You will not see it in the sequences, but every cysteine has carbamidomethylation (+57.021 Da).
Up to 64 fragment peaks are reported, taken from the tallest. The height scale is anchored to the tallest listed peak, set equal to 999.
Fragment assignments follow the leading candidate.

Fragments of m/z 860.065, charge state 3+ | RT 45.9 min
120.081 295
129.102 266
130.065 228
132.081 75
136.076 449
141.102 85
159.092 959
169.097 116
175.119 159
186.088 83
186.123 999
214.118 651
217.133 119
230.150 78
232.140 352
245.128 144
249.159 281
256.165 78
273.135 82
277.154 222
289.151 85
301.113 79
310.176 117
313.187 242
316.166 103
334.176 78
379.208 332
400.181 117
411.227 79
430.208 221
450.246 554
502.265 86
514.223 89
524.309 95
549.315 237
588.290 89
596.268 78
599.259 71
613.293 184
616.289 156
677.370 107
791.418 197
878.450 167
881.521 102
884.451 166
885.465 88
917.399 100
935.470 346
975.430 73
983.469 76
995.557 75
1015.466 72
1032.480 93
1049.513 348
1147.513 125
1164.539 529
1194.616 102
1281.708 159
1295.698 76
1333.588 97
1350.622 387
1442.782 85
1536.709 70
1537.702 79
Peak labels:
175.119 → y1 +R
232.140 → y2 +G
379.208 → y3 +F
450.246 → y4 +A
549.315 → y5 +V
677.370 → y6 +Q
791.418 → y7 +N
878.450 → y8 +S
935.470 → y9 +G
1049.513 → y10 +N
1164.539 → y11 +D
1350.622 → y12 +W
1536.709 → y13 +W
214.118 → b2 +NV
313.187 → b3 +V
613.293 → b6 +DGQ
1032.480 → y10-NH3
1147.513 → y11-NH3
1333.588 → y12-NH3
596.268 → b6-NH3
186.123 → a2
186.088 → GQ internal
217.133 → PF-CO internal
245.128 → PF internal
301.113 → DGQ internal
316.166 → PFA internal
400.181 → VDGQ internal
430.208 → GQPF internal
616.289 → PFANW internal
120.081 → immonium F
159.092 → immonium W
1537.702 → y13 13C
Putative peptide: NVVDGQPFANWWDNGSNQVAFGR (0.99)
Modified residues: none | Chemical formula: C115H160N34O35 | Theoretical neutral mass: 2577.1785 Da | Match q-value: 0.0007 | Organism: Sus scrofa | Precursor neutral mass: 2577.173 Da | Stretches of unproven order: N1-V2, D4-Q6, P7-N10

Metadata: Protein cleavage by trypsin. How were the spectra acquired? On Q Exactive HF, using HCD.